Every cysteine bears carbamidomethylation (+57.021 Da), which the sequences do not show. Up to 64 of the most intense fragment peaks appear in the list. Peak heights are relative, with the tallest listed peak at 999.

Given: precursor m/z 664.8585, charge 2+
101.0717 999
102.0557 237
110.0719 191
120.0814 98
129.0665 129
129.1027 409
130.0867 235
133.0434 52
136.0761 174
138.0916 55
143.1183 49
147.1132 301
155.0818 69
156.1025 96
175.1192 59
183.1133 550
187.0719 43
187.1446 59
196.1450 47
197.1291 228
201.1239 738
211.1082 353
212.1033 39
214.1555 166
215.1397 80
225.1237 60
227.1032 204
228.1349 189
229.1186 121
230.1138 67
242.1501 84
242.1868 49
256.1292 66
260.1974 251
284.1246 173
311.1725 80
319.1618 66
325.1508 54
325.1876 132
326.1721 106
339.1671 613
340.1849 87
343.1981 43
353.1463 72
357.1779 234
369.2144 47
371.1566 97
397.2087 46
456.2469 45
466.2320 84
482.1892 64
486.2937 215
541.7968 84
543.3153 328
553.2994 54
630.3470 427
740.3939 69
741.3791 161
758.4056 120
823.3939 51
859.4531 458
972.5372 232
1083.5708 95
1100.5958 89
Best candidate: EVQLTQSGPELK
Confidence in the match: moderate, 75%
Other possibilities: none of these - very low, 25%
Neutral mass: 1327.702 Da
Explained peaks: y(1) at 147.1132; y(2) at 260.1974; y(4) at 486.2937; y(5) at 543.3153; y(6) at 630.3470; y(7) at 758.4056; y(8) at 859.4531; y(9) at 972.5372; y(10) at 1100.5958; b(2) at 229.1186; b(3) at 357.1779; y(1)-H2O at 129.1027; y(1)-NH3 at 130.0867; y(2)-H2O at 242.1868; y(7)-H2O at 740.3939; y(7)-NH3 at 741.3791; y(10)-NH3 at 1083.5708; y(10)-H2O 2+ at 541.7968; b(2)-H2O at 211.1082; b(3)-H2O at 339.1671; b(5)-H2O at 553.2994; a(1) at 102.0557; a(2) at 201.1239; GP internal at 155.0818; LT-CO internal at 187.1446; LT-H2O internal at 197.1291; TQ-H2O internal at 212.1033; QL-CO internal at 214.1555; LT internal at 215.1397; PE internal at 227.1032; VQ internal at 228.1349; TQ internal at 230.1138; QL internal at 242.1501; GPE internal at 284.1246; QLT-H2O internal at 325.1876; PEL internal at 340.1849; QLT internal at 343.1981; SGPE internal at 371.1566; GPEL internal at 397.2087; immonium Q at 101.0717

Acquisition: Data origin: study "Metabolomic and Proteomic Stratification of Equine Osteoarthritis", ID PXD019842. Species of origin: Equus caballus. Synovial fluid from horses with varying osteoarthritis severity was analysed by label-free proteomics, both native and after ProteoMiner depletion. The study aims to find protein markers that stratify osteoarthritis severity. The sample: material: synovial fluid; extract: native (no depletion). Enzyme used for proteolysis: trypsin. The instrument was Q Exactive.